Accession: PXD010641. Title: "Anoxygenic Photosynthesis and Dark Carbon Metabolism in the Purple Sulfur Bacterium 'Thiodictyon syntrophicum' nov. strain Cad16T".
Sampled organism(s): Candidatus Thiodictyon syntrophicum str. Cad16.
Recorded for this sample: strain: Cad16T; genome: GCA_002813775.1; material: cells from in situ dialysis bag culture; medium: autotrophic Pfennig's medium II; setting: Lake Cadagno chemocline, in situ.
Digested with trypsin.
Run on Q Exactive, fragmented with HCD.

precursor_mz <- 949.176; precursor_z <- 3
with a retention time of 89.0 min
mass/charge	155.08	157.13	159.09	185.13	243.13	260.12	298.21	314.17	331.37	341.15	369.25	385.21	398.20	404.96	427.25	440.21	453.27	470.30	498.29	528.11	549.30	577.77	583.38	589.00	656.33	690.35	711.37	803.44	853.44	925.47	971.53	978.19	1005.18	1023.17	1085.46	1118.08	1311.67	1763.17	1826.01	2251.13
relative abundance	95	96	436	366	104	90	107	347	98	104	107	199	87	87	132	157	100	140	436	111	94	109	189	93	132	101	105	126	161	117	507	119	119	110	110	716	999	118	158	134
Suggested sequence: ALLEALPGIGDGTLAAAPQDPALATYAHK
How sure: 90%
Calculated monoisotopic mass: 2844.5022 Da; Intensity explained: 60%; Backbone bonds with an ion: 9 of 28; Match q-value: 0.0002; Species: Candidatus Thiodictyon; Measured neutral mass: 2844.506 Da; Stretches of unproven order: A1-L2, P7-A17, P18-D20, P21-A22, A24-K29
Explained peaks: y(12) (1311.67); y(23)++ (1118.08); y(9) (971.53); b(5) (498.29); b(2) (185.13); int LEA (314.17); int PGIGD (440.21); a(5) (470.30); b(4) (427.25); y(12)++ (656.33); y(7) (803.44); b(3) (298.21); int PQD (341.15); int LE (243.13); y(6) (690.35); a(2) (157.13); int PG (155.08)